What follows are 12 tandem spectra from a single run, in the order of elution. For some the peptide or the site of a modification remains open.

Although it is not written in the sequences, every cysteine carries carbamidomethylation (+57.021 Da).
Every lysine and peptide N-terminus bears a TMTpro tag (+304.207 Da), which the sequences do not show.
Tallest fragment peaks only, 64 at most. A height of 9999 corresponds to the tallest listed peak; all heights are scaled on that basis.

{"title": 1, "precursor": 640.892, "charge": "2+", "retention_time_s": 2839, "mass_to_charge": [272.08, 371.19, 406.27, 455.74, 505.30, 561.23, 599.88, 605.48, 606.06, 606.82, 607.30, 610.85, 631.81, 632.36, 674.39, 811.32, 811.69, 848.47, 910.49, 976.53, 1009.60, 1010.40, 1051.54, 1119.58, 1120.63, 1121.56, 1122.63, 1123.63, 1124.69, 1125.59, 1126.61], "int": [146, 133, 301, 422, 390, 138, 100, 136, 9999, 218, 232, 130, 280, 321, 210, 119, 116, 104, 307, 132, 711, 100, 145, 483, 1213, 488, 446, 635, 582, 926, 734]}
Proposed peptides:
#1 GAQLHVVPR - probable, 90%
Molecular formula: C51[13C]7H98N16[15N]2O14
Bonds covered: 4 of 8
Fragment matches: 1009.60: b7; 455.74: b6²⁺; 505.30: b7²⁺; 910.49: b6; 406.27: b5²⁺; 631.81: prec-H2O²⁺; 674.39: b4; 272.08: y2; 371.19: y3; 1010.40: b7+i

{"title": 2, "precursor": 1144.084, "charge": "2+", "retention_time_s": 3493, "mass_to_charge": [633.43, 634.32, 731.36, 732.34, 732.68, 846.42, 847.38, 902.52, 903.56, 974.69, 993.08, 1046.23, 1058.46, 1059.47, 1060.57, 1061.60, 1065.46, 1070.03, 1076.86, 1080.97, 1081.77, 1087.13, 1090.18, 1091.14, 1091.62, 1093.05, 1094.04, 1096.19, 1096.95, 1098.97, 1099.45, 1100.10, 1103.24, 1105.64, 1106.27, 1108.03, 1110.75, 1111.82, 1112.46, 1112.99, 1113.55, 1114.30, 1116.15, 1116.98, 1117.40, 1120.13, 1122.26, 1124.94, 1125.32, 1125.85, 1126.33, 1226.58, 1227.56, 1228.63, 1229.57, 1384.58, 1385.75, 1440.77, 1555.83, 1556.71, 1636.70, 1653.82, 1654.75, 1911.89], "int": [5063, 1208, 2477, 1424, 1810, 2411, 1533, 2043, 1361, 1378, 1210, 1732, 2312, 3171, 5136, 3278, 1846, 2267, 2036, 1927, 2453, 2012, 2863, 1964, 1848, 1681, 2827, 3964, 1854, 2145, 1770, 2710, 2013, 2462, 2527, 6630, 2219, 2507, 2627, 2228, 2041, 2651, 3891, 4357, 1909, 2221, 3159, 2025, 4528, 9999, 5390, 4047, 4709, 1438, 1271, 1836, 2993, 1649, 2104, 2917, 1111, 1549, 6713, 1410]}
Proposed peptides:
#1 AEQPTAGTPAPDDALVADSR with an M+1 precursor - probable, 85%
Molecular formula: C90[13C]7H157N25[15N]2O36
Bonds covered: 7 of 19
Fragment matches: 1060.57: b8; 633.43: b3; 1226.58: y12; 1061.60: b8+i; 1556.71: y16; 1112.46: y11-NH3; 731.36: y7; 846.42: y8; 1058.46: y10; 1555.83: b13; 902.52: b6; 1384.58: y14; 1440.77: b12; 1653.82: y17; 847.38: y8+i; 732.34: y7+i; 903.56: b6+i; 634.32: b3+i

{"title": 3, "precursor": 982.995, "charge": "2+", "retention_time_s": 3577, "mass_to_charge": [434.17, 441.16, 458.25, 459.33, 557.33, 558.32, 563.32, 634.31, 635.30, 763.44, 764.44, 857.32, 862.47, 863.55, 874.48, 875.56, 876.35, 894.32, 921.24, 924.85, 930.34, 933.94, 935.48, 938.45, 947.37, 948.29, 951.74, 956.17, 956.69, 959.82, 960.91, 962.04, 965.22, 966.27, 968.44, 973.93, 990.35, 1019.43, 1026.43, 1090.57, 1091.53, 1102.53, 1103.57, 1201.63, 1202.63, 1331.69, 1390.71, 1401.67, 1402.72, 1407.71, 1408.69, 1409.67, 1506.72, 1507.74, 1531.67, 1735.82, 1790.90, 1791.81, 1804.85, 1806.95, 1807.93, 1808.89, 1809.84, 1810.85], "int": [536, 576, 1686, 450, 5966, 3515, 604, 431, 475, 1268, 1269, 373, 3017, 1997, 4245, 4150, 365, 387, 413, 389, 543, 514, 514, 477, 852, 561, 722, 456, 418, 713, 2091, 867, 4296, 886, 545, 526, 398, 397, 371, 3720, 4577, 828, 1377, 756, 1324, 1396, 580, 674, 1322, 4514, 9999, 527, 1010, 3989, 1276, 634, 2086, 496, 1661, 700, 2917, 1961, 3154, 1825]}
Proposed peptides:
#1 EEAEVIDTTDVPADR with an M+1 precursor - confident, 99%
Molecular formula: C76[13C]7H135N19[15N]2O33
Bonds covered: 8 of 14
Fragment matches: 557.33: y5; 1407.71: b10; 874.48: y8; 1090.57: b7; 862.47: b5; 863.55: b5+i; 458.25: y4; 763.44: b4; 1506.72: b11; 1102.53: y10; 1201.63: y11; 1401.67: y13; 563.32: b2; 1390.71: b10-NH3; 441.16: y4-NH3; 434.17: b1; 459.33: y4+i; 634.31: b3

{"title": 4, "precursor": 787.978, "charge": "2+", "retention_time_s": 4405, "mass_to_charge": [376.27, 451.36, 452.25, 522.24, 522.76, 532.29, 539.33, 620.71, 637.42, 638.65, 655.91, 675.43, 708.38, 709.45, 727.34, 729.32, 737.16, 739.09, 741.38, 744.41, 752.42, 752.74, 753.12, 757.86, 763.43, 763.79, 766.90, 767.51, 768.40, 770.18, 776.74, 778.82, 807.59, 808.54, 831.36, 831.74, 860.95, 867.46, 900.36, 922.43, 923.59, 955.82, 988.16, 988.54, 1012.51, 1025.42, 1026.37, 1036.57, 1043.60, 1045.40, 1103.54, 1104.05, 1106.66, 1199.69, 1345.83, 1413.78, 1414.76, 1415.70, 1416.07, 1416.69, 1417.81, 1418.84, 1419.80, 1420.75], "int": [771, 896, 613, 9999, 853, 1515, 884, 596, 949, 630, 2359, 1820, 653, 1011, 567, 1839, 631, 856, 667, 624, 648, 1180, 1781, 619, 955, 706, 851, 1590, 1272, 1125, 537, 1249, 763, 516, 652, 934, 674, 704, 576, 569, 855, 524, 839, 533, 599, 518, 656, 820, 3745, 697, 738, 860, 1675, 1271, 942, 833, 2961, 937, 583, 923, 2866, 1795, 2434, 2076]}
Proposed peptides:
#1 AYLDVASVK with an M+1 precursor - probable, 90%
Molecular formula: C60[13C]14H122N12[15N]4O20
Bonds covered: 7 of 8
Fragment matches: 767.51: b4; 532.29: y2-H2O; 637.42: y3; 451.36: y1; 539.33: b2; 376.27: b1; 807.59: y5; 708.38: y4; 922.43: y6; 808.54: y5+i

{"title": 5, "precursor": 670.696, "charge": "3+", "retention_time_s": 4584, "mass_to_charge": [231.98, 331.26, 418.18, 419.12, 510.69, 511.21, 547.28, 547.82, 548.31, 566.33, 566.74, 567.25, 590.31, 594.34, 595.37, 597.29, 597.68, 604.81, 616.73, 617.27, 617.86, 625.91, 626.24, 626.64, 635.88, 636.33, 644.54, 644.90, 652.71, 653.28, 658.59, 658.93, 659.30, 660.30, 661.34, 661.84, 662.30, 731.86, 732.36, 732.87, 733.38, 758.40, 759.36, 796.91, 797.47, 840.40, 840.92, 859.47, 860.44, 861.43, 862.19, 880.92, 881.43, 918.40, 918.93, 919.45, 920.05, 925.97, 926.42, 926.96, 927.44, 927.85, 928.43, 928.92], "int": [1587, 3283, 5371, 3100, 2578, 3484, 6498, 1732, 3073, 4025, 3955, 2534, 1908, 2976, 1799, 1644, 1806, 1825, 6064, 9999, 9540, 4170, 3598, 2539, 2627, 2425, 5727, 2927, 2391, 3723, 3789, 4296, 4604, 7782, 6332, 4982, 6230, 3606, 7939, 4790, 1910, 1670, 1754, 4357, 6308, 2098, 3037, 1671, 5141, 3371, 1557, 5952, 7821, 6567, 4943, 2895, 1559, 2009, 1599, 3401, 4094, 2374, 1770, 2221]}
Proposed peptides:
#1 TTSPLDTETVIESVGR with an M+1 precursor - probable, 90%
Molecular formula: C79[13C]7H146N20[15N]2O32
Bonds covered: 9 of 15
Fragment matches: 732.36: b11²⁺; 660.30: y6; 918.40: b15²⁺; 547.28: y5; 418.18: y4; 860.44: y8; 796.91: b12²⁺; 625.91: b9²⁺; 566.33: a3; 861.43: y8+i; 331.26: y3; 594.34: b3; 840.40: b13²⁺; 759.36: y7; 231.98: y2

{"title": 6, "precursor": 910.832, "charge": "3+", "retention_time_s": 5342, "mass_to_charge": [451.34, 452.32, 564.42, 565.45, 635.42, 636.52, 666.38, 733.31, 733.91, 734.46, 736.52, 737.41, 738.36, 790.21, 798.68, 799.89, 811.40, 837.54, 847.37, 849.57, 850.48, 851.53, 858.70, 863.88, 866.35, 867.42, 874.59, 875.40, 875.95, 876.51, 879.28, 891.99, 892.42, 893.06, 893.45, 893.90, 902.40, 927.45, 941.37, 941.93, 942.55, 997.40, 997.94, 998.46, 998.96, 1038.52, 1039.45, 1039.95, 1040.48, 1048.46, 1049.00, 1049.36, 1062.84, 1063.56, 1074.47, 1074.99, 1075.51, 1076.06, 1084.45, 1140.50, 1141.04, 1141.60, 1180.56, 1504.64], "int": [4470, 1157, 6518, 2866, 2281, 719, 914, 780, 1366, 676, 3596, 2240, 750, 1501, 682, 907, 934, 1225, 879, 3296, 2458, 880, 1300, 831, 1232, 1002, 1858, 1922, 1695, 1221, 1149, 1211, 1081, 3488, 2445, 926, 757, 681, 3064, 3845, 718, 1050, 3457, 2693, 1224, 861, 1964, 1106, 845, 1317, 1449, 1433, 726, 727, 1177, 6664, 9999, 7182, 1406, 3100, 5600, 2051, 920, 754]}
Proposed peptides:
#1 DGIQ(deam)GVYAANDGMAGGVITALK - likely, 75%
#2 DGIQGVYAANDGMAGGVITALK with an M+1 precursor - unlikely, 10%
#3 DGIQGVYAAN(deam)DGMAGGVITALK - unlikely, 5%
The 1 Da shift has two readings: isotope or deamidation.
Fragment matches for the first candidate: 1074.99: b20-H2O²⁺; 564.42: y2; 1141.04: b21²⁺; 451.34: y1; 941.93: b17²⁺; 736.52: y4; 997.94: b18²⁺; 849.57: y5; 565.45: y2+i; 635.42: y3; 737.41: y4+i; 875.40: b6; 1049.00: b19²⁺; 733.91: b12²⁺; 891.99: b16²⁺; 452.32: y1+i; 811.40: y14²⁺; 1180.56: b9; 1038.52: b7; 863.88: b15²⁺; 1062.84: y8; 636.52: y3+i

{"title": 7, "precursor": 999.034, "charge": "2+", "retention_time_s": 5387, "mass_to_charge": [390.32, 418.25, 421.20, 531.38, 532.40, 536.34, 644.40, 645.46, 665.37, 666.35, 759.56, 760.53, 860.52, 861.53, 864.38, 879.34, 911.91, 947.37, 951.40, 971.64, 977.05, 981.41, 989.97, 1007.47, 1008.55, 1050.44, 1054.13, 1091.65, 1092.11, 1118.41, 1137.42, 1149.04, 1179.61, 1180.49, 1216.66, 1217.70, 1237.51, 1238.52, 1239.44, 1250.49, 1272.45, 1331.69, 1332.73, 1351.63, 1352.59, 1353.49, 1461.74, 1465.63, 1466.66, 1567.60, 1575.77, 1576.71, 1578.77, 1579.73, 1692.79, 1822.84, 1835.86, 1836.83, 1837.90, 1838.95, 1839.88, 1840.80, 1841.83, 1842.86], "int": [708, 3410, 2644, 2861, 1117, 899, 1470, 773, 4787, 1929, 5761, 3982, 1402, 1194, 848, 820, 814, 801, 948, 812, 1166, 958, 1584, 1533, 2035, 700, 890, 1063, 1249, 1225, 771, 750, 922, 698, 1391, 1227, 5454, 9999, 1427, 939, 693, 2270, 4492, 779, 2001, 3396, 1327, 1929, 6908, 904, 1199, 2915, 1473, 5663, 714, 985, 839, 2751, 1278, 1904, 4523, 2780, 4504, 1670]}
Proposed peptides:
#1 LILDTEGAVDEDFVR with an M+1 precursor - confident, 99%
Molecular formula: C82[13C]7H143N19[15N]2O30
Bonds covered: 11 of 14
Fragment matches: 759.56: b4; 1237.51: y11; 665.37: y5; 418.25: b1; 531.38: b2; 421.20: y3; 1331.69: b10; 1352.59: y12; 666.35: y5+i; 1465.63: y13; 1007.47: y9; 1578.77: y14; 644.40: b3; 860.52: b5; 1216.66: b9; 1217.70: b9+i; 1118.41: y10-H2O; 1575.77: b12; 532.40: b2+i; 536.34: y4; 879.34: y7; 971.64: b6-H2O; 645.46: b3+i; 390.32: a1

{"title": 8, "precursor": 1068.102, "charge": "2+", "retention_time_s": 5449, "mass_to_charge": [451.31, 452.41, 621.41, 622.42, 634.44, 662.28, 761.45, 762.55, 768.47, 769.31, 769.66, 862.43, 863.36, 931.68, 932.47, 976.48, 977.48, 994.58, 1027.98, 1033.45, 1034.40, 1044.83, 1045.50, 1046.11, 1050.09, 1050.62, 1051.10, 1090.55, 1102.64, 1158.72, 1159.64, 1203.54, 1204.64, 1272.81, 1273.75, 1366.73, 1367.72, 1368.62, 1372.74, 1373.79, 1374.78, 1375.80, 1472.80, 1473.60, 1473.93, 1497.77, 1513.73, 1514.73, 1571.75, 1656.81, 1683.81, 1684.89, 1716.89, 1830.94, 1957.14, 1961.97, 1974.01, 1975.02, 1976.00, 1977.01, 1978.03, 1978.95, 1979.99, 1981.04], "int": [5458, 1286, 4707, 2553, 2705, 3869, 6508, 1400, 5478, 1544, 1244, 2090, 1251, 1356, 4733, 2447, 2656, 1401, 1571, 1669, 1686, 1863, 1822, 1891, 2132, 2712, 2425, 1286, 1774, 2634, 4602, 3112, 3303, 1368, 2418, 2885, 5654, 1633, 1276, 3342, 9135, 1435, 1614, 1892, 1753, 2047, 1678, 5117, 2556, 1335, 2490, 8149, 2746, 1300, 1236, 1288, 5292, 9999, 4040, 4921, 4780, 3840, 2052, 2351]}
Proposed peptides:
#1 NGWVTNGGLYFGIK with an M+1 precursor - probable, 95%
Molecular formula: C88[13C]14H154N20[15N]4O25
Bonds covered: 10 of 13
Fragment matches: 761.45: b4; 768.47: y4; 451.31: y1; 621.41: y3; 662.28: b3; 1373.79: y10; 1203.54: b9; 1366.73: b10; 634.44: a3; 1158.72: y8; 622.42: y3+i; 1683.81: b13; 976.48: b6; 862.43: b5; 1044.83: y6; 1513.73: b11; 1033.45: b7; 1472.80: y11; 769.31: y4+i; 762.55: b4+i; 1272.81: y9; 931.68: y5; 452.41: y1+i; 1090.55: b8; 863.36: b5+i

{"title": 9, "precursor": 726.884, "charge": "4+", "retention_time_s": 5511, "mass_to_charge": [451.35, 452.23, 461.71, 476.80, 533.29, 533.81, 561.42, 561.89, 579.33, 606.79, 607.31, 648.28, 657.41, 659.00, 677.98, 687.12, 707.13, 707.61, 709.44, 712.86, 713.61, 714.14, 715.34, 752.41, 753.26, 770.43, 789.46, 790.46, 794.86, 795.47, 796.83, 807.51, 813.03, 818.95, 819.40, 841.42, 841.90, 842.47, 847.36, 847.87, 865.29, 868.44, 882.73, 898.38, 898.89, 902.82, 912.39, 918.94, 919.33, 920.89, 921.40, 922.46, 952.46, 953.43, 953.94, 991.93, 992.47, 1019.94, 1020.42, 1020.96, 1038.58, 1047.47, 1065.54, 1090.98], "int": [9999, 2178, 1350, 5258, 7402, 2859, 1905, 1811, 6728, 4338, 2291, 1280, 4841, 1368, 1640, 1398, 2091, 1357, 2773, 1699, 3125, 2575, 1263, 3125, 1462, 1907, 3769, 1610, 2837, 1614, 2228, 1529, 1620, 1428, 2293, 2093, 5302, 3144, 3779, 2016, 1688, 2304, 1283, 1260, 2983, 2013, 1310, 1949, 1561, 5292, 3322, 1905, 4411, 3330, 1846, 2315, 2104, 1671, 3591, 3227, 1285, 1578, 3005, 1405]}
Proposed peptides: unassigned

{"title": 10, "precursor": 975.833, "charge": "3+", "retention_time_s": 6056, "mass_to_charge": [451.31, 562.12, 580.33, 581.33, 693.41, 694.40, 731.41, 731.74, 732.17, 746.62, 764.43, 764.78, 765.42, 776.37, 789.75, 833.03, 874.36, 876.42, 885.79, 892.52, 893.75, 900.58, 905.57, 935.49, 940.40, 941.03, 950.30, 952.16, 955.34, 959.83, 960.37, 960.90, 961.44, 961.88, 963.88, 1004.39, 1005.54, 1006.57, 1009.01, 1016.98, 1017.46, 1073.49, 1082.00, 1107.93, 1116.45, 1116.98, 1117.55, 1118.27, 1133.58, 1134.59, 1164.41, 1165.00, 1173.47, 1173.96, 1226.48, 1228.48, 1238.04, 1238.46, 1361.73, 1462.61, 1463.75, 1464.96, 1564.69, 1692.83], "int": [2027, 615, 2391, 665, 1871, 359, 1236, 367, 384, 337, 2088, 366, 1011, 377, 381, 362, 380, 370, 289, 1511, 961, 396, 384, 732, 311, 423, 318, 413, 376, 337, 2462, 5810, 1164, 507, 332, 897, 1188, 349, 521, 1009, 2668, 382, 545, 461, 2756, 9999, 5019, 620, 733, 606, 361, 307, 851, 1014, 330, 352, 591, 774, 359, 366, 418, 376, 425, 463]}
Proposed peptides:
#1 NEDLEVEEDDAENLLQALEK with an M+1 precursor - likely, 80%
#2 NEDLEVEEDDAEN(deam)LLQALEK - unlikely, 20%
The 1 Da shift has two readings: isotope or deamidation.
Fragment matches for the first candidate: 1116.98: b17²⁺; 1017.46: b15²⁺; 960.37: b14²⁺; 580.33: y2; 764.43: y4; 451.31: y1; 693.41: y3; 892.52: y5; 1005.54: y6; 1004.39: b6; 1173.47: b18²⁺; 1133.58: b7; 581.33: y2+i; 1134.59: b7+i; 1692.83: b12; 905.57: b5; 776.37: b4; 694.40: y3+i; 1361.73: y9; 1006.57: y6+i

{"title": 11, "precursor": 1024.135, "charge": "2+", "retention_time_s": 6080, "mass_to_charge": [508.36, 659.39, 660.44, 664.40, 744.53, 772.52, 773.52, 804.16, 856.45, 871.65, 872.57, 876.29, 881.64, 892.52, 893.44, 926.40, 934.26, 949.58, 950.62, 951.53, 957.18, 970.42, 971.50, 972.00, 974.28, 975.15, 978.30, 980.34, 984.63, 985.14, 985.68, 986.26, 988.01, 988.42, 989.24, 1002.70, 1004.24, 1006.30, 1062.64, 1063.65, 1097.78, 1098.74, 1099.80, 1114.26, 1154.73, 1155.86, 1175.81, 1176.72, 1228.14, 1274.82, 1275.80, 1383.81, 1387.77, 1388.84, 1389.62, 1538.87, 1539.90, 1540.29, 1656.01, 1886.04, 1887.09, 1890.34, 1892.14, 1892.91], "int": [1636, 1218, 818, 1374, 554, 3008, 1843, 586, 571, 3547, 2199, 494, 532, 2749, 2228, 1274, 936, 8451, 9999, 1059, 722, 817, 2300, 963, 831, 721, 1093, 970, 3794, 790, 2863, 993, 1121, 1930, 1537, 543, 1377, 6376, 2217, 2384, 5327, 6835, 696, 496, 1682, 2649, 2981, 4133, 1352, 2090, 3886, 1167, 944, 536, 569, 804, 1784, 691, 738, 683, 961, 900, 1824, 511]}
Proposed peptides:
#1 SGPLIVLIGPMGVGK with an M+1 precursor - confident, 99%
Molecular formula: C82[13C]14H166N18[15N]4O23S
Bonds covered: 8 of 14
Fragment matches: 949.58: y7; 1097.78: b8; 984.63: b7; 871.65: b6; 772.52: b5; 1175.81: y9; 892.52: y6; 1062.64: y8; 872.57: b6+i; 1274.82: y10; 773.52: b5+i; 1154.73: b9; 508.36: y2; 664.40: y4; 659.39: b4; 1387.77: y11; 1538.87: b13; 744.53: a5; 1388.84: y11+i

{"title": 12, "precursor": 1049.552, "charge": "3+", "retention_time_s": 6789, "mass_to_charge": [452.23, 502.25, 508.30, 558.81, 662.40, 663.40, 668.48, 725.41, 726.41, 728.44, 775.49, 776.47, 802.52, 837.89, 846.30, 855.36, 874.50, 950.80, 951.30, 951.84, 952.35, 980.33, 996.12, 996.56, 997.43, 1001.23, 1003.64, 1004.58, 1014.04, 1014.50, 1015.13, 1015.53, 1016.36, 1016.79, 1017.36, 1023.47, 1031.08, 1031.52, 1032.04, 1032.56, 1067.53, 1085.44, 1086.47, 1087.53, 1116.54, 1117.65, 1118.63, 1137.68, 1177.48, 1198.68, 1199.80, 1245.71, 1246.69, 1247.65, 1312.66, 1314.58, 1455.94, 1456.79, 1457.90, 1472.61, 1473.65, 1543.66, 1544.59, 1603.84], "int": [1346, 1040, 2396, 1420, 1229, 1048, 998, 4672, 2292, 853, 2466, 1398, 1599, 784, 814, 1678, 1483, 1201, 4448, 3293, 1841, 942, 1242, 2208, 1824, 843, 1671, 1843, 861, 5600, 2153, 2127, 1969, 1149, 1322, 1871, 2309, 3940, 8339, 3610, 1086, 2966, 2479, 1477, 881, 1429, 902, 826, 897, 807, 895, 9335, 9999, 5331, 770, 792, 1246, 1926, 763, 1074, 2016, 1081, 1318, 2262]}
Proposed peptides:
#1 FPLIVELEPLFACNLACEGCGK with an M+1 precursor - confident, 99%
Molecular formula: C129[13C]14H227N29[15N]4O39S3
Bonds covered: 17 of 21
Fragment matches: 1245.71: b8; 1014.50: y6; 725.41: y4; 951.30: y14²⁺; 1031.52: b15²⁺; 1085.44: y7; 1086.47: y7+i; 775.49: b4; 508.30: y2; 726.41: y4+i; 1003.64: b6; 874.50: b5; 776.47: b4+i; 452.23: b1; 1455.94: b10; 662.40: b3; 1543.66: y11; 1472.61: y10; 668.48: y3; 1116.54: b7; 1137.68: b17-H2O²⁺; 846.30: y12²⁺; 1198.68: y8; 1312.66: y9

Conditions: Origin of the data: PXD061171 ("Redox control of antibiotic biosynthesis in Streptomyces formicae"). The analysed material came from Streptomyces formicae. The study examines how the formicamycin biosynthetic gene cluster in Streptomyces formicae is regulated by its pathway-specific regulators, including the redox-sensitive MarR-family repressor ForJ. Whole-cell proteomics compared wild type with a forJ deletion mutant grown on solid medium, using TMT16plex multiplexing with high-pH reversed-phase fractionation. Recorded for this sample: material: whole-cell biomass; medium: SFM agar; time: 5 days growth. Digestion was done with trypsin. Setup: Orbitrap Eclipse, CID. Fragment m/z values are accurate only to about 0.5.